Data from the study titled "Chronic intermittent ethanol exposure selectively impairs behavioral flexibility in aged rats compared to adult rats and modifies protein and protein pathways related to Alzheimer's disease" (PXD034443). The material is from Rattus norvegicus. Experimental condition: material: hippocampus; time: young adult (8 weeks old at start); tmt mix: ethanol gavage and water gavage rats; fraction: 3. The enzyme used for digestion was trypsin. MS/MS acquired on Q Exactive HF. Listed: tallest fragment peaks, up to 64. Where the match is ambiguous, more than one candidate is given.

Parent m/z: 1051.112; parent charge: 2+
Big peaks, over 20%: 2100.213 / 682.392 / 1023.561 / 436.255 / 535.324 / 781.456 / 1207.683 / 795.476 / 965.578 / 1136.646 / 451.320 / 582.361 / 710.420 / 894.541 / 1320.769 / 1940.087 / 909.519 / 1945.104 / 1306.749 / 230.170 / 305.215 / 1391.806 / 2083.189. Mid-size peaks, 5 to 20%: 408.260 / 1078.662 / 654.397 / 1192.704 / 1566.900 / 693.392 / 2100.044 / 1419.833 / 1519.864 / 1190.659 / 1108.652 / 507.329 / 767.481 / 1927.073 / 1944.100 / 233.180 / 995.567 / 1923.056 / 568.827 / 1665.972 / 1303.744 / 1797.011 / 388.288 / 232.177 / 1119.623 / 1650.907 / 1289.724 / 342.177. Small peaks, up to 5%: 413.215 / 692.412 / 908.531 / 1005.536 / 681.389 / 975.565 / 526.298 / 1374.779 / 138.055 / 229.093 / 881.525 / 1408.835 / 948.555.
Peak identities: 682.392 [b3], 1023.561 [b6], 436.255 [b1], 535.324 [b2], 781.456 [y4], 1207.683 [b8], 795.476 [b4], 965.578 [y6], 1136.646 [b7], 451.320 [y1], 582.361 [y2], 710.420 [y3], 894.541 [y5], 1320.769 [b9], 909.519 [b5], 1306.749 [y9], 305.215 [whole tag], 1391.806 [b10], 408.260 [a1], 1078.662 [y7], 654.397 [a3], 1192.704 [y8], 1566.900 [y11], 693.392 [y3-NH3], 1419.833 [y10], 1519.864 [b11], 1190.659 [b8-NH3], 1108.652 [a7], 507.329 [a2], 767.481 [a4], 995.567 [a6], 1665.972 [y12], 1303.744 [b9-NH3], 1119.623 [b7-NH3], 1650.907 [b12], 1289.724 [y9-NH3], 342.177 [int. INN], 413.215 [int. NNIA], 692.412 [y3-H2O], 1374.779 [b10-NH3], 229.093 [int. NN], 881.525 [a5], 948.555 [y6-NH3]
Candidate: [+304.2071]-MVFINNIALAQMK[+304.2071] (confidence 0.99)
Formula: C83[13C]14H163N19[15N]4O23S2
Intensity explained: 79%
Bonds covered: 12 of 12
Residues the ladder does not order: none